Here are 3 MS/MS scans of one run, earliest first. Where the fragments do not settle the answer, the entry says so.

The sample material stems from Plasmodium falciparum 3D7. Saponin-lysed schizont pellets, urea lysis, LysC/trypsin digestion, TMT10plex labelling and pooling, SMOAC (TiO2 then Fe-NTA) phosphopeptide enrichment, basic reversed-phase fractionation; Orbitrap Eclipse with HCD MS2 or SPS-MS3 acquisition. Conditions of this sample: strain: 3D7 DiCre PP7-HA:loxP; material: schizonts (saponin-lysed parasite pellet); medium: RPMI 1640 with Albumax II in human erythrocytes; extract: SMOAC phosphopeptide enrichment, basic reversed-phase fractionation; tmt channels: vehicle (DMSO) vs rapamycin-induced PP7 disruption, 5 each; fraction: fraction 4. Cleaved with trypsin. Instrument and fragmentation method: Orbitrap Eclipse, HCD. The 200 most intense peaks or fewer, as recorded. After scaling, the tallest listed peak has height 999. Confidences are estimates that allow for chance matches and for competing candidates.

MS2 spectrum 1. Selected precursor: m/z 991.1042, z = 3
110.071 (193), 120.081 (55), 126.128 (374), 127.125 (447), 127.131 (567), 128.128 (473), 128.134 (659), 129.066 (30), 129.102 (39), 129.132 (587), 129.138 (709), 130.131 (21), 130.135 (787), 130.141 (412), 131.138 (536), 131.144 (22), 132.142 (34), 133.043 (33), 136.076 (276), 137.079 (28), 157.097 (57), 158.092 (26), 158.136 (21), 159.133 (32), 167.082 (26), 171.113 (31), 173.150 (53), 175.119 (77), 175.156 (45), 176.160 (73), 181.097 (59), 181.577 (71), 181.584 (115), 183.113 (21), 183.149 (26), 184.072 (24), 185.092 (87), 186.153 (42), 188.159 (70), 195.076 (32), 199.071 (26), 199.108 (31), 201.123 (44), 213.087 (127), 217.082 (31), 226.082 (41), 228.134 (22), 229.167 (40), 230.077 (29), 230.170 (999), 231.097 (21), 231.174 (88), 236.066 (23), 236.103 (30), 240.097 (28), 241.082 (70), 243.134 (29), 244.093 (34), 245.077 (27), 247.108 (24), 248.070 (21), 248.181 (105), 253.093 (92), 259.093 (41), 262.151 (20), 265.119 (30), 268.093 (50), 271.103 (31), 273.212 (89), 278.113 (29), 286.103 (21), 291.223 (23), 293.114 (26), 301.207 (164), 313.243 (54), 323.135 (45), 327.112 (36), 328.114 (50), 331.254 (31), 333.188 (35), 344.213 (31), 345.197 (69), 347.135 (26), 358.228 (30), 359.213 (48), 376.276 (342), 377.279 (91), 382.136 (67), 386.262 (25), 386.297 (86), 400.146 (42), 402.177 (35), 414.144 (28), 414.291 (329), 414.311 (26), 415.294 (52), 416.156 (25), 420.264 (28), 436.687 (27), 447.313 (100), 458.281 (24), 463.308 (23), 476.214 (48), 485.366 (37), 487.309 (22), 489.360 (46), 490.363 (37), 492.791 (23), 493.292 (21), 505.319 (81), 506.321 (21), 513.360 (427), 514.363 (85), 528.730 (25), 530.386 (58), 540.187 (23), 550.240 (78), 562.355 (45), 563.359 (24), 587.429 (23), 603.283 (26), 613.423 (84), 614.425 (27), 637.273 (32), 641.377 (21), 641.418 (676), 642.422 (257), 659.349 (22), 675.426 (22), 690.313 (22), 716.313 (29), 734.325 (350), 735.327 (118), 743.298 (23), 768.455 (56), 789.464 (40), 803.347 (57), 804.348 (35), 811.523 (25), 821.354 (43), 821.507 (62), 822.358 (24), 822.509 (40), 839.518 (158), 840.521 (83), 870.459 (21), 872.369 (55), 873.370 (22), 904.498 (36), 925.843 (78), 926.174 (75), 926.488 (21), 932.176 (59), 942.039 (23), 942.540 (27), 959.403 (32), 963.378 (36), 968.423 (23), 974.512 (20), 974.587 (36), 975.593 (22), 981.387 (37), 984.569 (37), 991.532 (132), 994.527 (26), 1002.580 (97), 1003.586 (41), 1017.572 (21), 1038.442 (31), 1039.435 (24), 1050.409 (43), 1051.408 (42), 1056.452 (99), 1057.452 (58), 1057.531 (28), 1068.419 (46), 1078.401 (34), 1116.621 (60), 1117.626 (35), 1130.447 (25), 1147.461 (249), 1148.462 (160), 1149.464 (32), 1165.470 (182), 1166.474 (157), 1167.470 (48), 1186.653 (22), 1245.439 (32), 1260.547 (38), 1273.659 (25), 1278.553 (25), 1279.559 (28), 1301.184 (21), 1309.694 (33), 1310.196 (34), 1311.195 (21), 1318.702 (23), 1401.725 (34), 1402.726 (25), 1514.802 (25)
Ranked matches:
* (+229.16)-AIVQPTYNSS(+79.97)EILPS(+79.97)C(+57.02)SPSGC(+57.02)ASR with an M+1 precursor	0.35
* (+229.16)-AIVQPTYNS(+79.97)SEILPS(+79.97)C(+57.02)SPSGC(+57.02)ASR with an M+1 precursor	0.30
* (+229.16)-AIVQPTYNS(+79.97)S(+79.97)EILPSC(+57.02)SPSGC(+57.02)ASR with an M+1 precursor	0.15
* (+229.16)-AIVQPTYNSS(+79.97)EILPSC(+57.02)S(+79.97)PSGC(+57.02)ASR with an M+1 precursor	0.10
Identified fragments, assuming the first: {"126.13": "tag reporter", "127.13": "tag reporter", "127.13": "tag reporter", "128.13": "tag reporter", "128.13": "tag reporter", "129.13": "tag reporter", "129.14": "tag reporter", "130.13": "tag reporter", "130.14": "tag reporter", "130.14": "tag reporter", "131.14": "tag reporter", "131.14": "tag reporter", "132.14": "tag reporter isotope", "133.04": "immonium C(cam)", "136.08": "immonium Y", "137.08": "immonium Y isotope", "157.10": "internal SP-CO", "158.09": "y1-NH3", "167.08": "internal SP-H2O", "171.11": "internal PT-CO", "175.12": "y1", "181.10": "internal PT-H2O", "185.09": "internal SP", "199.11": "internal PT", "228.13": "internal VQ", "230.17": "intact tag", "231.17": "intact tag isotope", "243.13": "internal EI", "247.11": "internal TY-H2O", "248.07": "internal C(+57.02)S", "262.15": "y2", "265.12": "internal TY", "273.21": "a1", "278.11": "internal YN", "301.21": "b1", "333.19": "y3", "386.30": "a2", "402.18": "y8-H2O++", "414.29": "b2", "415.29": "b2 isotope", "476.21": "internal PTYN", "485.37": "a3", "513.36": "b3", "514.36": "b3 isotope", "550.24": "y5", "613.42": "a4", "614.43": "a4 isotope", "637.27": "y6", "641.42": "b4", "642.42": "b4 isotope", "716.31": "y7-H2O", "734.33": "y7", "735.33": "y7 isotope", "803.35": "y8-H2O", "804.35": "y8-H2O isotope", "811.52": "a6", "821.35": "y8", "821.51": "b6-H2O", "822.36": "y8 isotope", "822.51": "b6-H2O isotope", "839.52": "b6", "840.52": "b6 isotope", "963.38": "y9-H2O", "974.59": "a7", "975.59": "a7 isotope", "981.39": "y9", "984.57": "b7-H2O", "1002.58": "b7", "1003.59": "b7 isotope", "1050.41": "y10-H3PO4", "1051.41": "y10-H3PO4 isotope", "1116.62": "b8", "1117.63": "b8 isotope", "1147.46": "y11-H3PO4", "1148.46": "y11-H3PO4 isotope", "1149.46": "y11-H3PO4 2nd isotope", "1245.44": "y11", "1260.55": "y12-H3PO4", "1401.73": "b11-H3PO4", "1402.73": "b11-H3PO4 isotope", "1514.80": "b12-H3PO4"}

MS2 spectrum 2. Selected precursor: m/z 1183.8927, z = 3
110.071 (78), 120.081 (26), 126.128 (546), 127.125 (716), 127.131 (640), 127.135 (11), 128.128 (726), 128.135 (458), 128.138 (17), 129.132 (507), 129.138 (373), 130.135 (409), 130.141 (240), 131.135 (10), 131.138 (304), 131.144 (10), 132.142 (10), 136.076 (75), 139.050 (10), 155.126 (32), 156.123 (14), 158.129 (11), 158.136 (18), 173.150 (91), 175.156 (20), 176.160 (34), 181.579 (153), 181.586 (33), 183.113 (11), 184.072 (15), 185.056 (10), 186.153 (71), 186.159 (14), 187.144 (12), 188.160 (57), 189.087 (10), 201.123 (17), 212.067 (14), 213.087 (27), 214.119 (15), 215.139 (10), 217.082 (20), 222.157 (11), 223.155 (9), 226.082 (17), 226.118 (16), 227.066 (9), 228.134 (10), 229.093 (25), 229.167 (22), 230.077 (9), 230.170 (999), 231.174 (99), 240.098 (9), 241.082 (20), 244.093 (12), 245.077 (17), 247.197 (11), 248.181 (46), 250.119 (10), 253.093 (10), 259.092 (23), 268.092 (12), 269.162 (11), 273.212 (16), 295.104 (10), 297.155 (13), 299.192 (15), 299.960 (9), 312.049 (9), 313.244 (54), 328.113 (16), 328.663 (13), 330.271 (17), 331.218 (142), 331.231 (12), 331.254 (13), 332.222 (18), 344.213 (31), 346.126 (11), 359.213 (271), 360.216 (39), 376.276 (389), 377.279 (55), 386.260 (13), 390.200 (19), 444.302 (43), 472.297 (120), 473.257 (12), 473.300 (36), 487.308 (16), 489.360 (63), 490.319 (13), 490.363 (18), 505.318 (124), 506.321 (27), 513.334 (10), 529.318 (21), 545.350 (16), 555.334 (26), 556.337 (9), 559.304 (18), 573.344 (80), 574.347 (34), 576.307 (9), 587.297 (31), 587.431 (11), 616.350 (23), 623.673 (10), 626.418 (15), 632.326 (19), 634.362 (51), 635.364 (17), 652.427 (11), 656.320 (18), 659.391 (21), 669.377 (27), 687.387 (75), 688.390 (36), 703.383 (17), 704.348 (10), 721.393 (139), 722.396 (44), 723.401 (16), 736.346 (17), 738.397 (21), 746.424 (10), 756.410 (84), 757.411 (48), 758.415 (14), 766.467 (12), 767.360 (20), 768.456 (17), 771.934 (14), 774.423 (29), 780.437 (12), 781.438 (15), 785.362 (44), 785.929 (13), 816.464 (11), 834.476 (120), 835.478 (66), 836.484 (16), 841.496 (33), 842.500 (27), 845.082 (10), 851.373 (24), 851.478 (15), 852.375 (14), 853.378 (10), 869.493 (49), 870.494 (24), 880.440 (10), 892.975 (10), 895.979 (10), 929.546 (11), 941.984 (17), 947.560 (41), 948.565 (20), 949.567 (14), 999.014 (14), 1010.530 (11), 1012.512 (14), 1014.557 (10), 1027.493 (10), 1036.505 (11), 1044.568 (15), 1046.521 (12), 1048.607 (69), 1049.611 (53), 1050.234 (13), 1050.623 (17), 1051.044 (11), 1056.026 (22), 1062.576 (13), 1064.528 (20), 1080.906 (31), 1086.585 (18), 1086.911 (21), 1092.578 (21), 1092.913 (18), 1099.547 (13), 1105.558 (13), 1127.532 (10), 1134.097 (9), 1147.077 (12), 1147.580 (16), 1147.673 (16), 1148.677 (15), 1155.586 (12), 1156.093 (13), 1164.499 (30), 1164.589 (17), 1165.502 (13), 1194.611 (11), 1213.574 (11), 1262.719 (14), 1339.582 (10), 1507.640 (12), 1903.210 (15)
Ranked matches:
* (+229.16)-ELTNS(+79.97)LC(+57.02)S(+79.97)NK(+229.16)S(+79.97)QNNNVTILSEEK(+229.16)	0.65
Identified fragments: {"126.13": "tag reporter", "127.13": "tag reporter", "127.13": "tag reporter", "127.14": "tag reporter", "128.13": "tag reporter", "128.14": "tag reporter", "128.14": "tag reporter", "129.13": "tag reporter", "129.14": "tag reporter", "130.14": "tag reporter", "130.14": "tag reporter", "131.14": "tag reporter", "131.14": "tag reporter", "131.14": "tag reporter", "132.14": "tag reporter isotope", "230.17": "intact tag", "231.17": "intact tag isotope", "328.11": "internal SEE-H2O", "331.22": "a1", "332.22": "a1 isotope", "346.13": "internal SEE", "359.21": "b1", "360.22": "b1 isotope", "376.28": "y1", "377.28": "y1 isotope", "444.30": "a2", "472.30": "b2", "473.30": "b2 isotope", "487.31": "y2-H2O", "505.32": "y2", "506.32": "y2 isotope", "545.35": "a3", "555.33": "b3-H2O", "556.34": "b3-H2O isotope", "573.34": "b3", "574.35": "b3 isotope", "616.35": "y3-H2O", "634.36": "y3", "635.36": "y3 isotope", "659.39": "a4", "669.38": "b4-H2O", "687.39": "b4", "688.39": "b4 isotope", "703.38": "y4-H2O", "721.39": "y4", "722.40": "y4 isotope", "723.40": "y4 2nd isotope", "756.41": "b5-H3PO4", "757.41": "b5-H3PO4 isotope", "758.42": "b5-H3PO4 2nd isotope", "767.36": "internal NK(+229.16)S(+79.97)Q", "816.46": "y5-H2O", "834.48": "y5", "835.48": "y5 isotope", "836.48": "y5 2nd isotope", "869.49": "b6-H3PO4", "870.49": "b6-H3PO4 isotope", "929.55": "y6-H2O", "947.56": "y6", "948.57": "y6 isotope", "949.57": "y6 2nd isotope", "1048.61": "y7", "1049.61": "y7 isotope", "1050.62": "y7 2nd isotope", "1147.67": "y8", "1148.68": "y8 isotope"}

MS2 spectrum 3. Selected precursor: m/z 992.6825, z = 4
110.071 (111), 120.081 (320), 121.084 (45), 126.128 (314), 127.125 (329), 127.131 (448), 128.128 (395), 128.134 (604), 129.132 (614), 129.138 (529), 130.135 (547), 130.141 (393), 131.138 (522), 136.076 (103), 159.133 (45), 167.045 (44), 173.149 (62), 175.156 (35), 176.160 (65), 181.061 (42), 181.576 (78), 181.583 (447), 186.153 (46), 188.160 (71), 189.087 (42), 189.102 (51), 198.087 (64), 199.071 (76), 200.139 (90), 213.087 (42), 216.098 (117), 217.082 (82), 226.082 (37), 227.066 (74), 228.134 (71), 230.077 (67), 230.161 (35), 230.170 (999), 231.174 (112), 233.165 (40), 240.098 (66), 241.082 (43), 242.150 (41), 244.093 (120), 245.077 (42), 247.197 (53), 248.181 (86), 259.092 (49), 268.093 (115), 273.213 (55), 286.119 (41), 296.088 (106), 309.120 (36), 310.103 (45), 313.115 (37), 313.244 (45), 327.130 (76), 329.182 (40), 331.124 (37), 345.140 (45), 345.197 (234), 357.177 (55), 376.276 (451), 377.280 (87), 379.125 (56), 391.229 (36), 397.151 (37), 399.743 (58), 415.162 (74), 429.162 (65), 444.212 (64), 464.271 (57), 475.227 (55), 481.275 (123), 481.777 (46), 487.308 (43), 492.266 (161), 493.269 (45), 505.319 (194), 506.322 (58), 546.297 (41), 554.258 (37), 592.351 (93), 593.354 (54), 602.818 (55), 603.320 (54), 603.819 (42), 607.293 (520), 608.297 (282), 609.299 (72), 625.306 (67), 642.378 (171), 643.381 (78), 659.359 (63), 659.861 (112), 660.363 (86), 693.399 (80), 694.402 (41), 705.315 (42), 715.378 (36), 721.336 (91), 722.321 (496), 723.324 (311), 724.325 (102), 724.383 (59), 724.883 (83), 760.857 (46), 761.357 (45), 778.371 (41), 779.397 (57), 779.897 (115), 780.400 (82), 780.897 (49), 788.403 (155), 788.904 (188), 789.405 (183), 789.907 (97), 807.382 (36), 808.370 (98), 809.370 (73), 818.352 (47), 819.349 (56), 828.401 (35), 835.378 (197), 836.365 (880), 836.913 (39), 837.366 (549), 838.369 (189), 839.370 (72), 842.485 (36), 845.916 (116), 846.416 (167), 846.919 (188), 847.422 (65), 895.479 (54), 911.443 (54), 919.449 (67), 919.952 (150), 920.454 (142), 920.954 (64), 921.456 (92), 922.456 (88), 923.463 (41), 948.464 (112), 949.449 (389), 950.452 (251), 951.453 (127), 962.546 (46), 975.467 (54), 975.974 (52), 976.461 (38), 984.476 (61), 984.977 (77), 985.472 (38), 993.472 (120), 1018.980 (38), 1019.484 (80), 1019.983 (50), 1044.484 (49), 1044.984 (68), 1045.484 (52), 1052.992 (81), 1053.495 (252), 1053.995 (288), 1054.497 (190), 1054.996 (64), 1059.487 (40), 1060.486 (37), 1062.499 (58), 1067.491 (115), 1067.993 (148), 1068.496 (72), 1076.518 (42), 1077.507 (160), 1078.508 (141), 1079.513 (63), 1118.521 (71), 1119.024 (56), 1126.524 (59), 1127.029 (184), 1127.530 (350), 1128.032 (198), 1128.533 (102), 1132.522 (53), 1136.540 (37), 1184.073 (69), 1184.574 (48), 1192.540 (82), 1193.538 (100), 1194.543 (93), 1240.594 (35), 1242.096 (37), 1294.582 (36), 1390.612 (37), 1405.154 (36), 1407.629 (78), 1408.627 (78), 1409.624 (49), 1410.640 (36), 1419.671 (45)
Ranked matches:
* (+229.16)-DFDN(+0.98)NIQDT(+79.97)NLFSS(+79.97)EFDEELNEYRHEK(+229.16)	0.75
* (+229.16)-DFDNN(+0.98)IQDT(+79.97)NLFSS(+79.97)EFDEELNEYRHEK(+229.16)	0.15
Identified fragments, assuming the first: {"110.07": "immonium H", "120.08": "immonium F", "121.08": "immonium F isotope", "126.13": "tag reporter", "127.13": "tag reporter", "127.13": "tag reporter", "128.13": "tag reporter", "128.13": "tag reporter", "129.13": "tag reporter", "129.14": "tag reporter", "130.14": "tag reporter", "130.14": "tag reporter", "131.14": "tag reporter", "136.08": "immonium Y", "200.14": "internal NI-CO", "216.10": "internal QD-CO", "217.08": "internal DE-CO", "227.07": "internal DE-H2O", "228.13": "internal NI", "230.08": "internal N(+0.98)N", "230.17": "intact tag", "231.17": "intact tag isotope", "241.08": "internal EE-H2O", "242.15": "internal IQ", "244.09": "internal QD", "245.08": "internal DE", "259.09": "internal EE", "345.20": "b1", "357.18": "internal IQD", "376.28": "y1", "377.28": "y1 isotope", "391.23": "y4-NH3++", "399.74": "y4++", "464.27": "a2", "481.28": "y5++", "481.78": "y5++ isotope", "487.31": "y2-H2O", "492.27": "b2", "493.27": "b2 isotope", "505.32": "y2", "506.32": "y2 isotope", "602.82": "y7++", "603.32": "y7++ isotope", "603.82": "y7++ 2nd isotope", "607.29": "b3", "608.30": "b3 isotope", "609.30": "b3 2nd isotope", "642.38": "y3", "643.38": "y3 isotope", "659.36": "y8++", "722.32": "b4", "723.32": "b4 isotope", "724.33": "b4 2nd isotope", "779.40": "y10-H2O++", "788.40": "y10++", "788.90": "y10++ isotope", "789.41": "y10++ 2nd isotope", "789.91": "y10++ 3rd isotope", "808.37": "a5", "809.37": "a5 isotope", "818.35": "b5-H2O", "836.37": "b5", "836.91": "y11-H2O++", "837.37": "b5 isotope", "838.37": "b5 2nd isotope", "839.37": "b5 3rd isotope", "845.92": "y11++", "846.42": "y11++ isotope", "846.92": "y11++ 2nd isotope", "847.42": "y11++ 3rd isotope", "919.45": "y12++", "921.46": "a6", "922.46": "a6 isotope", "923.46": "a6 2nd isotope", "949.45": "b6", "950.45": "b6 isotope", "951.45": "b6 2nd isotope", "975.47": "y13-NH3++", "975.97": "y13-NH3++ isotope", "1059.49": "b7-H2O", "1060.49": "b7-H2O isotope", "1077.51": "b7", "1078.51": "b7 isotope", "1079.51": "b7 2nd isotope", "1192.54": "b8", "1193.54": "b8 isotope", "1194.54": "b8 2nd isotope"}